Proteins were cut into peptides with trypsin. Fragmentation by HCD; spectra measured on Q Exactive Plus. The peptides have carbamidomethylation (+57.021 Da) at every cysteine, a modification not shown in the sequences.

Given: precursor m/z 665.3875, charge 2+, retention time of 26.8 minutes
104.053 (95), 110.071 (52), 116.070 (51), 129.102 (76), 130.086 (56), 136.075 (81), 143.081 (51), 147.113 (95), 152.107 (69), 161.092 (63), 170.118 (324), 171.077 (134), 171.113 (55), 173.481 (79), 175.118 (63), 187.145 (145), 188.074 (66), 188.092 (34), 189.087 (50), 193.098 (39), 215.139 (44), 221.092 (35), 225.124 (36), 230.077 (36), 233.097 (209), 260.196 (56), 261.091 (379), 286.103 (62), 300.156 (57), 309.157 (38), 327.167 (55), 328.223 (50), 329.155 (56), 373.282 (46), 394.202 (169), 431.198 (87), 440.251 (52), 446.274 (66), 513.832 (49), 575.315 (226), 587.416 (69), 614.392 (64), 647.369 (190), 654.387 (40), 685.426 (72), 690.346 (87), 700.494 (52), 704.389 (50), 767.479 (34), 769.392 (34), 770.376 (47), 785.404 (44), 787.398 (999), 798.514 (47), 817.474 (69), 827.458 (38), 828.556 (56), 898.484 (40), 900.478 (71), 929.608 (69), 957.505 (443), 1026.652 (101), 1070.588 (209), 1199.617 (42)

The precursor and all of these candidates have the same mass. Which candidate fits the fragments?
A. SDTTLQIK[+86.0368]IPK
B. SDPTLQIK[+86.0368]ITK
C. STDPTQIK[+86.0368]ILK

Candidate C. Matched fragment ions of the b and y series: 3 for A, 2 for B and 12 for C.

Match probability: 90%
Labelled peaks: 147.113 [y1 +K], 260.196 [y2 +L], 373.282 [y3 +I], 587.416 [y4 +K[+86.0368]], 700.494 [y5 +I], 828.556 [y6 +Q], 929.608 [y7 +T], 1026.652 [y8 +P], 513.832 [y8++], 189.087 [b2 +ST], 957.505 [b8], 1070.588 [b9 +I], 129.102 [y1-H2O], 130.086 [y1-NH3], 171.077 [b2-H2O], 286.103 [b3-H2O], 161.092 [a2], 309.157 [PTQ-H2O internal], 327.167 [PTQ internal], 440.251 [PTQI internal], 654.387 [PTQIK[+86.0368] internal]